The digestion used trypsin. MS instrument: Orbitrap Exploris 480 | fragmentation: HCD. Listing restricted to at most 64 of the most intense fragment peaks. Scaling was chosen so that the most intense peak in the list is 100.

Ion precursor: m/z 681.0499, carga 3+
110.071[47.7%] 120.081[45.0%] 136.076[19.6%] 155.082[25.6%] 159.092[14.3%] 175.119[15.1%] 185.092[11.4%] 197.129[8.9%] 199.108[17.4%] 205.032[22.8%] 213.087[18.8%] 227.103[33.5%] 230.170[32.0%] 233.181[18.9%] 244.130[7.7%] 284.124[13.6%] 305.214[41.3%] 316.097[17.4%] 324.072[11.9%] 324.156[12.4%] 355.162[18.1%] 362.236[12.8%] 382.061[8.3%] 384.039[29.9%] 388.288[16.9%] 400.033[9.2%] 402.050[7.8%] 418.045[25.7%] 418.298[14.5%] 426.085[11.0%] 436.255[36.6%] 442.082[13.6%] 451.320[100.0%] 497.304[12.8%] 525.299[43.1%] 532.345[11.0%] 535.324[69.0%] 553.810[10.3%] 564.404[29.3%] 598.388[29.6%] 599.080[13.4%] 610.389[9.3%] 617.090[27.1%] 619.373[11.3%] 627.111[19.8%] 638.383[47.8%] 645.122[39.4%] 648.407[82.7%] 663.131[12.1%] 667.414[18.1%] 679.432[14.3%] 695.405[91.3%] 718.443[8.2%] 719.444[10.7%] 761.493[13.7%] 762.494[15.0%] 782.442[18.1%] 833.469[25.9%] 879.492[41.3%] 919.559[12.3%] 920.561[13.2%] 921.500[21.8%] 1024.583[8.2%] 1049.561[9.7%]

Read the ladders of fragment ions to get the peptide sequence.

A neutral mass of 2040.128 Da follows from the precursor at m/z 681.0499 with charge 3+.

y series, C-terminal end first, starting from the mass of water plus a proton (19.018):
y1 451.320: +432.302 = K(+304.21)
y2 564.404: +113.084 = L/I
y3 667.414: +103.010 = C
y4 782.442: +115.028 = D
y5 879.492: +97.050 = P
MH+ - last y ion: 1161.64 = an unresolved gap

b fragments, read from the N-terminus, starting with one proton (1.007):
b1 362.236: +361.229 = G with the terminal +304.21
b2 525.299: +163.063 = Y
b3 638.383: +113.084 = L/I
b4 695.405: +57.022 = G
b6 921.500: +226.095 = a gap consistent with E + P
b7 1049.561: +128.061 = Q

b 1049.561 plus y 879.492 differs from the neutral mass plus two protons by 113.09 = L/I

What the steps support is [TMTpro]-GYLG[226.095 Da]QLPDCLK[TMTpro]; they leave the rest open. Each L may be isoleucine.

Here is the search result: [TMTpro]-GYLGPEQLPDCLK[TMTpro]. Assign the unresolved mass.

226.095 Da is PE, whose residues add up to 226.095.
Total: 2040.121 Da calculated, 2040.128 Da from the precursor.

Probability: 0.99
Fragment assignments: 136.076 -> imm Y | 284.124 -> int GPE | 305.214 -> tag ion | 316.097 -> int PDC | 355.162 -> int PEQ | 362.236 -> b1 | 451.320 -> y1 | 497.304 -> a2 | 525.299 -> b2 | 564.404 -> y2 | 610.389 -> a3 | 638.383 -> b3 | 667.414 -> y3 | 695.405 -> b4 | 782.442 -> y4 | 879.492 -> y5 | 921.500 -> b6 | 1049.561 -> b7